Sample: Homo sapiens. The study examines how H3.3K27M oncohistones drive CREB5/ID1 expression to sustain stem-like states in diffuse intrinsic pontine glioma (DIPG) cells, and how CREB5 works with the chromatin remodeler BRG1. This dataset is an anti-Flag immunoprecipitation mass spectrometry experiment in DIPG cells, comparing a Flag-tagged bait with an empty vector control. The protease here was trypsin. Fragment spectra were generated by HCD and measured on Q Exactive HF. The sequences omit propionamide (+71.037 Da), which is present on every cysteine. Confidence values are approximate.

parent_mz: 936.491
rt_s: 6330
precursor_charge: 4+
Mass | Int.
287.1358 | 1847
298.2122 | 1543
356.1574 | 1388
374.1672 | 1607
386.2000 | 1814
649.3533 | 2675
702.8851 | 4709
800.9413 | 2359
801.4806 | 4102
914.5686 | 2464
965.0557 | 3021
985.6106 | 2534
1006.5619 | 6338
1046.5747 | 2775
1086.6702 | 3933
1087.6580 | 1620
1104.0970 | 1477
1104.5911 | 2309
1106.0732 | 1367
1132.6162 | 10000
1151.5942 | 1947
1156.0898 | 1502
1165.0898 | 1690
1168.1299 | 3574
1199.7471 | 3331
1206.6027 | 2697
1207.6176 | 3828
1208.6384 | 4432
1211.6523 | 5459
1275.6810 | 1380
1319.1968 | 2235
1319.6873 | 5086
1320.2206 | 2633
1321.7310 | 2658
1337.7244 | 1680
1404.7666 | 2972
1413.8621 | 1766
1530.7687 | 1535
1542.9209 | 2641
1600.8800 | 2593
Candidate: IALYIGNLTWWTTDEDLTEAVHSLGVNDILEIK
Match confidence: tentative, 60%
Fragment assignments:
* 1337.7244 = y12
* 1156.0898 = y21²⁺
* 1206.6027 = y22²⁺
* 298.2122 = b3